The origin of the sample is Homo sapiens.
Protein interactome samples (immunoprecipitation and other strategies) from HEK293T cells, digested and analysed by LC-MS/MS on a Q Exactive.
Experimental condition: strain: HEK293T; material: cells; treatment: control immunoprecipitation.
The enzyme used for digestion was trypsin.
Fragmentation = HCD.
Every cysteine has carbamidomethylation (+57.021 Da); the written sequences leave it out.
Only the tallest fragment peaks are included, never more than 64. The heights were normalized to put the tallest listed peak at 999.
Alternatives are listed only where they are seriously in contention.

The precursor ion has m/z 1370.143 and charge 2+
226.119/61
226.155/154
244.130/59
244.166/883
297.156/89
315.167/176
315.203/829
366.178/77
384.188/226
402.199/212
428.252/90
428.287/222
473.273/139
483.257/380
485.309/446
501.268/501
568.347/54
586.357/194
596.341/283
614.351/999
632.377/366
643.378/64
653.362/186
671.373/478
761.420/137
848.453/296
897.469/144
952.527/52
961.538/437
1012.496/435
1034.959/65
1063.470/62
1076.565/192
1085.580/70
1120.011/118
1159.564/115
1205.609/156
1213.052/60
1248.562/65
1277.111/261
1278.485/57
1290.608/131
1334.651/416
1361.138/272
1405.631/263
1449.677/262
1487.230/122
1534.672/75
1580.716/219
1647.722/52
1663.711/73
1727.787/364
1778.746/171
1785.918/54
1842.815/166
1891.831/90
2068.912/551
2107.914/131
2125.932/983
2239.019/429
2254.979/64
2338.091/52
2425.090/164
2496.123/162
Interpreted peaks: y2+ +PK (244.166), y3+ +A (315.203), y4+ +I (428.287), y5+ +G (485.309), y6+ +F (632.377), y7+ +E (761.420), y8+ +S (848.453), y9+ +L (961.538), y10+ +D (1076.565), y11+ +E (1205.609), y12+ +E (1334.651), y13+ +D (1449.677), y14+ +M (1580.716), y15+ +F (1727.787), y16+ +D (1842.815), y18+ +PE (2068.912), y18++ (1034.959), y19+ +G (2125.932), y19++ (1063.470), y20+ +L (2239.019), y20++ (1120.011), y21+ +V (2338.091), y23++ +KS (1277.111), b3+ +ADK (315.167), b4+ +S (402.199), b5+ +V (501.268), b6+ +L (614.351), b7+ +G (671.373), b9+ +PE (897.469), b10+ +D (1012.496), b11+ +F (1159.564), b12+ +M (1290.608), b13+ +D (1405.631), b14+ +E (1534.672), b15+ +E (1663.711), b16+ +D (1778.746), b17+ +L (1891.831), b19+ +SE (2107.914), b20+ +F (2254.979), b22+ +GI (2425.090), b22++ (1213.052), b23+ +A (2496.123), b23++ (1248.562), y2-H2O+ (226.155), b3-H2O+ (297.156), b4-H2O+ (384.188), b5-H2O+ (483.257), b6-H2O+ (596.341), b7-H2O+ (653.362), a5+ (473.273), a6+ (586.357), a7+ (643.378), parent-H2O++ (1361.138), int. DK (244.130)
Possible sequences: {"ADKSVLGPEDFMDEEDLSEFGIAPK": "99%"}
Theoretical neutral mass: 2738.2633 Da
Cleavages seen: 21 of 24
From protein: G patch domain-containing protein 1 (GPATCH1, Q9BRR8)
Protein positions: 84-108
Taxon: Homo sapiens
Neutral mass: 2738.271 Da
Residues whose order the peaks leave open: A1-D2, P8-E9, P24-K25